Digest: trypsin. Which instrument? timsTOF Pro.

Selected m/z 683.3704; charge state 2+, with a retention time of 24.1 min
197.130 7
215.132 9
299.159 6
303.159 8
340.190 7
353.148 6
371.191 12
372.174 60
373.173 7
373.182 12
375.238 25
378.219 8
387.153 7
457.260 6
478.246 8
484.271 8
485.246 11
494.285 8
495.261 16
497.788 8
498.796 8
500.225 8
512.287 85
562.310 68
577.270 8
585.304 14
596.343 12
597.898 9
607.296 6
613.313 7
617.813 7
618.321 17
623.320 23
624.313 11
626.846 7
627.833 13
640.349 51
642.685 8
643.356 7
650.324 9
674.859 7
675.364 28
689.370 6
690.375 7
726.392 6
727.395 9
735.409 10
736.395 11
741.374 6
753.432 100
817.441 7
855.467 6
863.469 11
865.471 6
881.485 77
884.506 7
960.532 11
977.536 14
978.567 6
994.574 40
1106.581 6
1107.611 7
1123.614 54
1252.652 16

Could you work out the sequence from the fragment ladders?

From precursor m/z 683.3704 and charge 2+, the neutral mass comes to 1364.726 Da.

Reading from the C-terminal end, the y series starts at water plus a proton (19.018):
y(n) 375.238: +356.220 = an unread stretch
y(n) 512.287: +137.049 = H
y(n) 640.349: +128.062 = Q
y(n) 753.432: +113.083 = L/I
y(n) 881.485: +128.053 = Q
y(n) 994.574: +113.089 = L/I
y(n) 1123.614: +129.040 = E
y(n) 1252.652: +129.038 = E
Intact peptide (MH+) less the final y ion: 113.08 = L/I

b-ion series, N-terminus onward, starting at 1.007 (a proton):
b(n) 372.174: +371.167 = an unread stretch
b(n) 613.313: +241.139 = a gap that may be L/I + Q (this step gives no order)
b(n) 726.392: +113.079 = L/I

Combined: LEELQLQH{356.220}. These steps give only the mass of each gap. Read L as L or I.

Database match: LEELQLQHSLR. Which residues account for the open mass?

- SLR: calculated 356.217, observed 356.220
Peptide mass: 1364.741 Da (calculated).

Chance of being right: 0.99
Interpreted peaks: 375.238 (y3+); 512.287 (y4+); 640.349 (y5+); 753.432 (y6+); 881.485 (y7+); 994.574 (y8+); 497.788 (y8++); 1123.614 (y9+); 562.310 (y9++); 1252.652 (y10+); 372.174 (b3+); 613.313 (b5+); 726.392 (b6+); 494.285 (y4-H2O+); 495.261 (y4-NH3+); 623.320 (y5-NH3+); 735.409 (y6-H2O+); 736.395 (y6-NH3+); 863.469 (y7-H2O+); 977.536 (y8-NH3+); 1106.581 (y9-NH3+); 618.321 (y10-NH3++); 674.859 (p-NH3++); 371.191 (internal ELQ); 484.271 (internal ELQL)